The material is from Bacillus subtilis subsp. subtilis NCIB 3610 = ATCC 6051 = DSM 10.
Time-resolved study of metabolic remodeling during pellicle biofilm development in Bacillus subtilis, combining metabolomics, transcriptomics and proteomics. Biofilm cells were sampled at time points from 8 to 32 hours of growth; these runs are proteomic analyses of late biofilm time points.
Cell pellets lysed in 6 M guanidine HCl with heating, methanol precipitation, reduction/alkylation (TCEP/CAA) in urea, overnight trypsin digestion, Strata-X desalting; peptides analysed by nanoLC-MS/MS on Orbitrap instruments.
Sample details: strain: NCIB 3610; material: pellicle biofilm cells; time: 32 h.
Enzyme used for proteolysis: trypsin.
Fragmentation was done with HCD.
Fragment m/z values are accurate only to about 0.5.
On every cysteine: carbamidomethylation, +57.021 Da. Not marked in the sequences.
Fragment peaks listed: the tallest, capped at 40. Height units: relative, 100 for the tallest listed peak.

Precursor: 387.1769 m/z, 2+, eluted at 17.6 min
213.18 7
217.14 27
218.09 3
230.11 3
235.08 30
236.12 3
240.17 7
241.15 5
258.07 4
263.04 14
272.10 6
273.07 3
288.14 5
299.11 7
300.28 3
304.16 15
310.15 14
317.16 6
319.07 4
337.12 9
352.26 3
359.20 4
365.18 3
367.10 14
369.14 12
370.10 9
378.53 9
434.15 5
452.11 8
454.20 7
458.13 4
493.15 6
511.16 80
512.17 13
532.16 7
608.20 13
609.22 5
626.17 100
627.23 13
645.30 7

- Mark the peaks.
  a2	235.08
b2	263.04
y2	310.15
y3	367.10
y4	454.20
y5-H2O	493.15
y5	511.16
y5 13C	512.17
y6-H2O	608.20
y6	626.17
b6	627.23

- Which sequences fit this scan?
  FDGSGYK
Confidence in the match: 0.99

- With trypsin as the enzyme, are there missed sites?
  No missed sites.